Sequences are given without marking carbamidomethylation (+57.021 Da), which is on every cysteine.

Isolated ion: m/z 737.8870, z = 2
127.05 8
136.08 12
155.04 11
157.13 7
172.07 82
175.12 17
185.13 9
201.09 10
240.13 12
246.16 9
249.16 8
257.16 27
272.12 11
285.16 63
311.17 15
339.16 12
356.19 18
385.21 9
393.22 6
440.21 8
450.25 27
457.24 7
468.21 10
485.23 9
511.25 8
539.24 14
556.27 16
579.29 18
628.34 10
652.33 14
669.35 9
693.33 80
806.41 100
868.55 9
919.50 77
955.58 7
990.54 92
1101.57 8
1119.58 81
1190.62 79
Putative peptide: GNIAEALLNEGFAR (prob. 0.99)
Molecular formula: C64H103N19O21; Calculated monoisotopic mass: 1473.7576 Da; Share of listed intensity explained: 91%; Backbone bonds with an ion: 12 of 13; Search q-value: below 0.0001; Measured neutral mass: 1473.759 Da; Order taken from the database: G1-N2
Ion assignments: 155.04 -> b2-NH3; 157.13 -> int. IA-CO; 172.07 -> b2; 175.12 -> y1; 185.13 -> int. IA; 201.09 -> int. AE; 246.16 -> y2; 257.16 -> a3; 272.12 -> int. AEA; 285.16 -> b3; 339.16 -> b4-NH3; 356.19 -> b4; 385.21 -> int. IAEA; 393.22 -> y3; 450.25 -> y4; 457.24 -> a5; 468.21 -> b5-NH3; 485.23 -> b5; 539.24 -> b6-NH3; 556.27 -> b6; 579.29 -> y5; 652.33 -> b7-NH3; 669.35 -> b7; 693.33 -> y6; 806.41 -> y7; 919.50 -> y8; 990.54 -> y9; 1101.57 -> y10-H2O; 1119.58 -> y10; 1190.62 -> y11

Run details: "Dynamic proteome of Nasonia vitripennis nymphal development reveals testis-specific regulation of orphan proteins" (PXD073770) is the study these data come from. Organism(s): Nasonia vitripennis. Proteomic profiling of heads, legs and testes of Nasonia vitripennis males across four successive pupal stages (white, red-eyed white, bicolor, black nymph), with a focus on testis differentiation. Each tissue and stage was sampled as three independent pools of 64 wasps. Protein digestion was performed with trypsin. Acquired on Q Exactive HF.